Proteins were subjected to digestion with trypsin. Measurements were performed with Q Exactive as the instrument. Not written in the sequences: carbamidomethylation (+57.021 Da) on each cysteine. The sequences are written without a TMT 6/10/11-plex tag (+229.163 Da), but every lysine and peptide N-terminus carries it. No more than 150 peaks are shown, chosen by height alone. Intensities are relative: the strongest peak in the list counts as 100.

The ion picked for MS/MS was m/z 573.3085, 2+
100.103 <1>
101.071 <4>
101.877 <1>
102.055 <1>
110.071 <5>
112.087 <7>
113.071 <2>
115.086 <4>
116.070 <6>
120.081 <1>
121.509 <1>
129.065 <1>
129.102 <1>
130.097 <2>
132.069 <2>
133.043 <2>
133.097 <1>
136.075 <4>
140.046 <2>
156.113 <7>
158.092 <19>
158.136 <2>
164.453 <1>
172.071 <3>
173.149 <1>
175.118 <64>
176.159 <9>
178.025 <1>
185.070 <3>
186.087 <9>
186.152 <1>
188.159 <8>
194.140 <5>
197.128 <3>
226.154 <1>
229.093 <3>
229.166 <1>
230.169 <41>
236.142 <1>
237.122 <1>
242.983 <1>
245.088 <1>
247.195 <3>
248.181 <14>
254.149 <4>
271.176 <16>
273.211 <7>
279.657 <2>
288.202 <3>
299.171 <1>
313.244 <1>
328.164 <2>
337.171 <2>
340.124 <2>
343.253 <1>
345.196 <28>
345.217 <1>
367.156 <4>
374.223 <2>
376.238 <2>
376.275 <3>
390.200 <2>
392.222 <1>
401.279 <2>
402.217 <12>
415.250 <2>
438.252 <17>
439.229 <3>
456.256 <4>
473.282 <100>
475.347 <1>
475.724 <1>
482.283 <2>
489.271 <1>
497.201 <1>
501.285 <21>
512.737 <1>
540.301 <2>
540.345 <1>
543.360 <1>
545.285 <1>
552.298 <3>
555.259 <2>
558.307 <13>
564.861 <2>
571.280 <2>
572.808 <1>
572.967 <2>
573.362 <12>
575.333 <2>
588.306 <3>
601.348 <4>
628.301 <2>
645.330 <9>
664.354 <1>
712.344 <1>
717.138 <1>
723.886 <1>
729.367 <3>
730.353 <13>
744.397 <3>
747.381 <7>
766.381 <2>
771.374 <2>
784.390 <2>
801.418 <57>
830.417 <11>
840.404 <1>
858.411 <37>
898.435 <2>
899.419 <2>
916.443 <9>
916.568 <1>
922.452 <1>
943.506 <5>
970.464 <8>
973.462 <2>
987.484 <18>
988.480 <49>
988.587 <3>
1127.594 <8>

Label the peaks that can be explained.
175.118	y1 +R
288.202	y2 +L
473.282	y4 +GQ
588.306	y5 +D
645.330	y6 +G
744.397	y7 +V
801.418	y8 +G
345.196	b1 +D
402.217	b2 +G
501.285	b3 +V
558.307	b4 +G
730.353	b6 +DG
858.411	b7 +Q
158.092	y1-NH3
271.176	y2-NH3
456.256	y4-NH3
571.280	y5-NH3
628.301	y6-NH3
784.390	y8-NH3
540.301	b4-H2O
712.344	b6-H2O
840.404	b7-H2O
374.223	a2
830.417	a7
186.087	internal GQ
299.171	internal GQL
101.071	Q immonium
112.087	R-NH3 immonium
230.169	cleaved tag

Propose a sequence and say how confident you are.
DGVGDGQLR (confidence 99%)

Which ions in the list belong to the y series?
y1, y2, y4, y5, y6, y7 and y8.

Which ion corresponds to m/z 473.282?
Identity of m/z 473.282: y4 - the last 4 residues (GQLR), charge 1+.